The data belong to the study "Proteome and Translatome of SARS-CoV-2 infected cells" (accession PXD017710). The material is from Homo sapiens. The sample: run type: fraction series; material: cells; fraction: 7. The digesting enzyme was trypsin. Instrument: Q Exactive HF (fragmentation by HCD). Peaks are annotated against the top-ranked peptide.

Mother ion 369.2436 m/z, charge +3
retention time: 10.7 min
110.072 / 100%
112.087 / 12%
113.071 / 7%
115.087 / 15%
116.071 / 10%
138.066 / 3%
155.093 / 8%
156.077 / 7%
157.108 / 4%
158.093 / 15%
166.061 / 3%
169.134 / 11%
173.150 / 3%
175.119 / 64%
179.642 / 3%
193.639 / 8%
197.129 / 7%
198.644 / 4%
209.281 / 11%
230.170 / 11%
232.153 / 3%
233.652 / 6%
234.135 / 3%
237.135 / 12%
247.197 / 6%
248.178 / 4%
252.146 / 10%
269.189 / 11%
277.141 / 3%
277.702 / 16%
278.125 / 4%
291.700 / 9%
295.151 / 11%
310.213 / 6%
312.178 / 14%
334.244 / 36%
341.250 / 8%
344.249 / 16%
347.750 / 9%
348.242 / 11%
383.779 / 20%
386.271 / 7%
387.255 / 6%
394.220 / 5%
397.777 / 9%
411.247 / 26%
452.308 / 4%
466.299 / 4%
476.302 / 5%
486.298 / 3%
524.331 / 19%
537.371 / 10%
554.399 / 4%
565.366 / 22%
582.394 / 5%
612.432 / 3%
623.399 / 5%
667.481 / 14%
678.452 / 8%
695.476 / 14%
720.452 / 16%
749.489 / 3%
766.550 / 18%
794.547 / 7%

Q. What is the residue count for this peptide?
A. It has 7 residues.

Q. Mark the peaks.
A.
ion	m/z
immonium H	110.072
immonium R-17	112.087
y(1)-18	157.108
y(1)-17	158.093
internal PV-28	169.134
y(1)	175.119
b(1)(2+)	193.639
internal PV	197.129
tag ion	230.170
b(2)-17(2+)	233.652
internal VH	237.135
b(3)(2+)	291.700
y(2)-17	295.151
internal PVI	310.213
y(2)	312.178
b(4)(2+)	348.242
b(1)	386.271
y(3)-17	394.220
b(5)(2+)	397.777
y(3)	411.247
y(4)	524.331
a(3)	554.399
b(3)-17	565.366
b(3)	582.394
y(5)	623.399
a(4)	667.481
b(4)-17	678.452
b(4)	695.476
y(6)	720.452
a(5)	766.550
b(5)	794.547

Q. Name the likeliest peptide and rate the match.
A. (tmt)-RPVIVHR
Confidence: almost certain, 99%

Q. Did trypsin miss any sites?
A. None present.